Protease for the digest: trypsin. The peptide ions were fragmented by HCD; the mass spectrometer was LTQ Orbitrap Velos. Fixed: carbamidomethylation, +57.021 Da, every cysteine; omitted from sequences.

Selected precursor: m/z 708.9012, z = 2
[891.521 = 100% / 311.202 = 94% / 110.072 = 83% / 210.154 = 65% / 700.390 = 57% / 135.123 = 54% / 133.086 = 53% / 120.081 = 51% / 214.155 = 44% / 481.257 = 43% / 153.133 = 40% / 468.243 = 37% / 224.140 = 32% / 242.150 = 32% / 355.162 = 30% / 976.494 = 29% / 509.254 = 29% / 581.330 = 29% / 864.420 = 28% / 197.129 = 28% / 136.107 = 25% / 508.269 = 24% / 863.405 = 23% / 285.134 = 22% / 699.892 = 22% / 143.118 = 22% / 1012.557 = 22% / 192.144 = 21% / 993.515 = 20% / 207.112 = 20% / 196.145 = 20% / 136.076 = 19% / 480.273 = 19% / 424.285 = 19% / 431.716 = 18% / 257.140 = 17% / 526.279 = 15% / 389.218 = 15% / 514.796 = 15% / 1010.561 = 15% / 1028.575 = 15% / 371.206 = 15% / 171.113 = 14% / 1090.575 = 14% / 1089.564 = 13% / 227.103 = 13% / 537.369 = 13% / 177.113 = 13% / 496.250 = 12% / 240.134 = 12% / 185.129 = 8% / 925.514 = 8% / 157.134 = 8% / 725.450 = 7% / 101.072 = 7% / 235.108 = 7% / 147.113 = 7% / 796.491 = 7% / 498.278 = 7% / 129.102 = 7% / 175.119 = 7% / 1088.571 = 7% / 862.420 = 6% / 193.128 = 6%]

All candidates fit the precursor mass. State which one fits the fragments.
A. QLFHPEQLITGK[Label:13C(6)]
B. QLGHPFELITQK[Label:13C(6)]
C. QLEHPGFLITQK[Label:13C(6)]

Choice A, QLFHPEQLITGK[Label:13C(6)]. Number of matched b and y ions: 12 for A, 2 for B and 2 for C.

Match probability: 99%
Fragment annotation:
ion	m/z
y1	153.133
y2	210.154
y3	311.202
y4	424.285
y5	537.369
y8	891.521
y9	1028.575
y9^2	514.796
b2	242.150
b3	389.218
b4	526.279
b8	993.515
y1-H2O	135.123
y1-NH3	136.107
y2-H2O	192.144
y2-NH3	193.128
b2-H2O	224.140
b3-H2O	371.206
b4-H2O	508.269
b4-NH3	509.254
b7-H2O	862.420
b7-NH3	863.405
b7-H2O^2	431.716
b8-NH3	976.494
b9-NH3	1089.564
a1	101.072
a2	214.155
p-H2O^2	699.892
p-NH3^2	700.390
internal-PE	227.103
internal-FH-CO	257.140
internal-FH	285.134
internal-PEQ	355.162
internal-PEQL	468.243
internal-PEQLI	581.330
Imm-H	110.072
Imm-F	120.081
b9-NH3 M+1	1090.575